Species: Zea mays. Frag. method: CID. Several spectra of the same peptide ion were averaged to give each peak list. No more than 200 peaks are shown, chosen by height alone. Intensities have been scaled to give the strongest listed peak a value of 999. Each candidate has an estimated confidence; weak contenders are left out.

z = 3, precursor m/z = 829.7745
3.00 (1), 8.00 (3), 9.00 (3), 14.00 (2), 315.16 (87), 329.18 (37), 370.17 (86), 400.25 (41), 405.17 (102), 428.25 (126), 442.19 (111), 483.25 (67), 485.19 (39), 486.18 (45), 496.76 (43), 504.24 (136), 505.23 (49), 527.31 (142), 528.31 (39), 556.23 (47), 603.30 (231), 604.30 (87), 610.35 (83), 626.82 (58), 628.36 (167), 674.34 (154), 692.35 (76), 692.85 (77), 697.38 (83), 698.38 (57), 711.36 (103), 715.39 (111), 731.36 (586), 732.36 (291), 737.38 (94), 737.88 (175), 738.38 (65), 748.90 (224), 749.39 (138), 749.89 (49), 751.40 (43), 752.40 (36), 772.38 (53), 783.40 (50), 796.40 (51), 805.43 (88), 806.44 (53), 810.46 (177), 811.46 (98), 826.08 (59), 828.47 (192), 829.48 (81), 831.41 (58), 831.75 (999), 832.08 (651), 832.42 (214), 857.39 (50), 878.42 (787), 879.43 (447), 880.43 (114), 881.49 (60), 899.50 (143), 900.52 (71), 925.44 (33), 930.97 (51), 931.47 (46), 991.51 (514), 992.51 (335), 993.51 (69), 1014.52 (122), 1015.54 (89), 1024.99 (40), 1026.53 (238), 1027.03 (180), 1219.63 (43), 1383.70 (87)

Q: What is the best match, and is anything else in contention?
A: VSQIVTSLADPSANIIFGAVVDDR, probability 99%

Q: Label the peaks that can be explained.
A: 315.16 is b3, 329.18 is internal SQI, 370.17 is internal PSAN, 400.25 is a4, 405.17 is y3, 428.25 is b4, 483.25 is internal PSANI, 504.24 is y4, 505.23 is y4 iso1, 527.31 is b5, 528.31 is b5 iso1, 603.30 is y5, 604.30 is y5 iso1, 610.35 is b6-18, 628.36 is b6, 674.34 is y6, 697.38 is b7-18, 698.38 is b7-18 iso1, 715.39 is b7, 731.36 is y7, 732.36 is y7 iso1, 737.38 is y14^2+, 810.46 is b8-18, 811.46 is b8-18 iso1, 878.42 is y8, 879.43 is y8 iso1, 880.43 is y8 iso2, 881.49 is b9-18, 899.50 is b9, 991.51 is y9, 992.51 is y9 iso1, 993.51 is y9 iso2, 1014.52 is b10, 1015.54 is b10 iso1, 1383.70 is b14